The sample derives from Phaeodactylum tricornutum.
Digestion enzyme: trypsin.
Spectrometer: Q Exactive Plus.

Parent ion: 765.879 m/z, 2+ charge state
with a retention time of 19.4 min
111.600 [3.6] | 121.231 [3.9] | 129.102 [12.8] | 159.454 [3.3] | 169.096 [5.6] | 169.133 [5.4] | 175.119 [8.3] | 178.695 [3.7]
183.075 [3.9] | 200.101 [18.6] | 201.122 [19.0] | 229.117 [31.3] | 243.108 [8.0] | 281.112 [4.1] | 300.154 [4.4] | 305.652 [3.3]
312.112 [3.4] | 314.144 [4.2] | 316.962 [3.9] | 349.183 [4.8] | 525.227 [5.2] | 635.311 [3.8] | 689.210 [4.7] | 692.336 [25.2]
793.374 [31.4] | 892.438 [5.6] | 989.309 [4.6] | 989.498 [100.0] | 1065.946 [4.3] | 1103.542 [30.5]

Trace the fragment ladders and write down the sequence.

A neutral mass of 1529.743 Da follows from the precursor at m/z 765.879 with charge 2+.

y series, C-terminal residue first, counted from water plus a proton (19.018):
y1 175.119: +156.101 = R
y3 349.183: +174.064 = possibly S + S
y? 635.311: +286.128 = a gap, not read here
y? 692.336: +57.025 = G
y? 793.374: +101.038 = T
y? 892.438: +99.064 = V
y? 989.498: +97.060 = P
y? 1103.542: +114.044 = N
Difference between MH+ and the last y ion: 427.21 = a gap, not read here

From a start of one proton (1.007), the b ions read from the N-terminal end:
b2 229.117: +228.110 = perhaps D + L/I, or E + V, or M + P (order unknown)
b3 300.154: +71.037 = A

From b 300.154, y 1103.542 and the neutral mass: 128.06 = Q

So far the sequence reads <228.110>AQNPVTG<286.128><174.064>R, with masses in place of the unread parts.

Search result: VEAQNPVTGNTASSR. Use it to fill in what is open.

The gap of 228.110 is VE, calculated 228.111.
The gap of 286.128 is NTA, calculated 286.128.
The gap of 174.064 is SS, calculated 174.064.
Peptide mass: 1529.743 Da (calculated).

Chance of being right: 0.99
Identified fragments:
ion	m/z
y1	175.119
int. AQ	200.101
a2	201.122
b2	229.117
int. QN	243.108
b3	300.154
int. AQN	314.144
y3	349.183
b5-NH3	525.227
y6	635.311
y7	692.336
y8	793.374
y9	892.438
y10	989.498
y11	1103.542